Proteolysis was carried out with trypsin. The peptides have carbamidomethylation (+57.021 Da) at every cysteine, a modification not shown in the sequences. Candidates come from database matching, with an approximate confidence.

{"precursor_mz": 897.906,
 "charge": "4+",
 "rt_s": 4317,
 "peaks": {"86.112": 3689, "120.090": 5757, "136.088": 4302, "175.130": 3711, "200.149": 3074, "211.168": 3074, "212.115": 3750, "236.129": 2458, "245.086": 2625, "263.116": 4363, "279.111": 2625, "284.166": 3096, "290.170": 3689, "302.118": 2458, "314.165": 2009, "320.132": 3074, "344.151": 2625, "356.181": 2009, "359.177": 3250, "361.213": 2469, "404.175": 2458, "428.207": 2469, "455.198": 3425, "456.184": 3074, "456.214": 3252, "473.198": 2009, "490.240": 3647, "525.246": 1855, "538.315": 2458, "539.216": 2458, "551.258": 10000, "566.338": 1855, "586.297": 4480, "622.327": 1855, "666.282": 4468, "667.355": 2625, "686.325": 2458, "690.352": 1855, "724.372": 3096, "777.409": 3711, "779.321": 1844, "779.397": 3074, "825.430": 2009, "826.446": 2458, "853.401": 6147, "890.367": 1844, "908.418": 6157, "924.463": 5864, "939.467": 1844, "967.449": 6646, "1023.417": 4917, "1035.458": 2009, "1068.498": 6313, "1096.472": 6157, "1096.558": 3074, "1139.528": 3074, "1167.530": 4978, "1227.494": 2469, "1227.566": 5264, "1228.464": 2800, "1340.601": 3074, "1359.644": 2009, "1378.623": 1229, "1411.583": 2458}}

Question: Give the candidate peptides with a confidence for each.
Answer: RVFYTGENEAPNFNLFDYAIGFDELDFNDR (prob. 99%)

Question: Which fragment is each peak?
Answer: 551.258 -> y4 | 967.449 -> b8 | 1068.498 -> a9 | 908.418 -> y7 | 1096.472 -> b9 | 853.401 -> b7 | 1167.530 -> b10 | 1023.417 -> y8 | 586.297 -> int(PNFNL) | 666.282 -> y5 | 724.372 -> b6 | 779.397 -> y6 | 1139.528 -> a10 | 1340.601 -> y11 | 667.355 -> b5 | 1227.494 -> y10 | 404.175 -> y3 | 1411.583 -> y12 | 1359.644 -> y23-H2O²⁺ | 779.321 -> y13-NH3²⁺ | 890.367 -> y7-H2O | 939.467 -> a8 | 1378.623 -> b12

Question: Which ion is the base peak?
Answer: The peak at m/z 551.258 is the ion y4, which here means the last 4 residues (FNDR), charge 1+.

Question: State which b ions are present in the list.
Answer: b5, b6, b7, b8, b9, b10 and b12.